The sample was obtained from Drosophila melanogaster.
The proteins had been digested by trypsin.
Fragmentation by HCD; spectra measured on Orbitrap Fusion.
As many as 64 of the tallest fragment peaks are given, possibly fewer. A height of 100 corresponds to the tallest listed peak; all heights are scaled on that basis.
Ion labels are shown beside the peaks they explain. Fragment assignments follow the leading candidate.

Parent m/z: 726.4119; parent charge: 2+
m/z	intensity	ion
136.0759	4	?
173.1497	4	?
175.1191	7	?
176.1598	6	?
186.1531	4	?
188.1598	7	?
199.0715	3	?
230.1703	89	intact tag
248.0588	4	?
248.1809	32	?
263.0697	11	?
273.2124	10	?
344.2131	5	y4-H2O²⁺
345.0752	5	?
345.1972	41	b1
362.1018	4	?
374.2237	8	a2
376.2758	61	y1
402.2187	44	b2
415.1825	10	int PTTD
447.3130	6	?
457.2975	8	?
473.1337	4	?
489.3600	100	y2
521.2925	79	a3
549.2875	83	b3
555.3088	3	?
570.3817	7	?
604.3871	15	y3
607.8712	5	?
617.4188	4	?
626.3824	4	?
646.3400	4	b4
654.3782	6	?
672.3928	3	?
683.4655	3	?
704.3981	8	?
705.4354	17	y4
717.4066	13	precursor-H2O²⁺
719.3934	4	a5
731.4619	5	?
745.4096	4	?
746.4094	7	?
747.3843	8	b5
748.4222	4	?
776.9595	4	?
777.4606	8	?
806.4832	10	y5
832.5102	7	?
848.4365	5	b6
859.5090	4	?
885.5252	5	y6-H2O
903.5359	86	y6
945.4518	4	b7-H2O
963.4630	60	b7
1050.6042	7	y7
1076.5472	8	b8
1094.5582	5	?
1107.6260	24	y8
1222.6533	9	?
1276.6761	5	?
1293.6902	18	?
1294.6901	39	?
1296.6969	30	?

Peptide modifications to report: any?
Yes, the following: a TMT 6/10/11-plex tag on the N-terminus and a TMT 6/10/11-plex tag on K9.

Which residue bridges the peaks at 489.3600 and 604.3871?
It works out to 115.0271, which fits aspartate (D) (residue mass 115.0269).

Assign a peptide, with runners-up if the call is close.
[+229.1629]-DGFPTTDLK[+229.1629], 0.99

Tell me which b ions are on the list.
b1, b2, b3, b4, b5, b6, b7 and b8.